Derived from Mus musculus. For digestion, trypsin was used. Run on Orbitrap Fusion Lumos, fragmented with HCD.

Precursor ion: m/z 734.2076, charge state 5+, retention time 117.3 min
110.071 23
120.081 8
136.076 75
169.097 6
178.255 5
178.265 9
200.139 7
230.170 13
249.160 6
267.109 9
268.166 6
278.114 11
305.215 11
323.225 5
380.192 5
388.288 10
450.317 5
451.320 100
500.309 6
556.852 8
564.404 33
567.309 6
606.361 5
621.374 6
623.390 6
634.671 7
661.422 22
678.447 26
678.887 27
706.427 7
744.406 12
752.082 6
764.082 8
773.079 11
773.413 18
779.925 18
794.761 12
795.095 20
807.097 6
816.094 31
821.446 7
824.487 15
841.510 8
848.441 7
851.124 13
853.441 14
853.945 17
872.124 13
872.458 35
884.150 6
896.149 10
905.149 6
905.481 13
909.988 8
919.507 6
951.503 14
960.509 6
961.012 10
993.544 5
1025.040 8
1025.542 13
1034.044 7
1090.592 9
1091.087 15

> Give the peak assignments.
451.320 = y(1); 564.404 = y(2); 678.447 = y(3); 841.510 = y(4); 567.309 = b(2); 500.309 = b(3) 2+; 556.852 = b(4) 2+; 621.374 = b(5) 2+; 678.887 = b(6) 2+; 744.406 = b(7) 2+; 779.925 = b(8) 2+; 853.441 = b(9) 2+; 909.988 = b(10) 2+; 960.509 = b(11) 2+; 1034.044 = b(12) 2+; 1090.592 = b(13) 2+; 773.079 = b(14) 3+; 816.094 = b(15) 3+; 848.441 = b(16) 3+; 872.124 = b(17) 3+; 905.149 = b(18) 3+; 661.422 = y(3)-NH3; 824.487 = y(4)-NH3; 951.503 = b(11)-H2O 2+; 1025.040 = b(12)-H2O 2+; 169.097 = internal PA; 267.109 = internal HE; 268.166 = internal PAV; 278.114 = internal YN; 380.192 = internal LHE; 110.071 = immonium H; 120.081 = immonium F; 136.076 = immonium Y; 305.215 = tag ion; 773.413 = b(14) 3+ isotope; 853.945 = b(9) 2+ isotope; 872.458 = b(17) 3+ isotope; 905.481 = b(18) 3+ isotope; 961.012 = b(11) 2+ isotope; 1025.542 = b(12)-H2O 2+ isotope; 1091.087 = b(13) 2+ isotope

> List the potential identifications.
[TMTpro]-FDK[TMTpro]IEDMAM[Oxidation]LTFLHEPAVLYNLK[TMTpro]
Confidence: 0.98

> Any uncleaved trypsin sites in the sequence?
1, on the C-terminal side of K3.

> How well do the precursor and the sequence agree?
The calculated value is m/z 734.2077, and the resulting error is -0.2 ppm.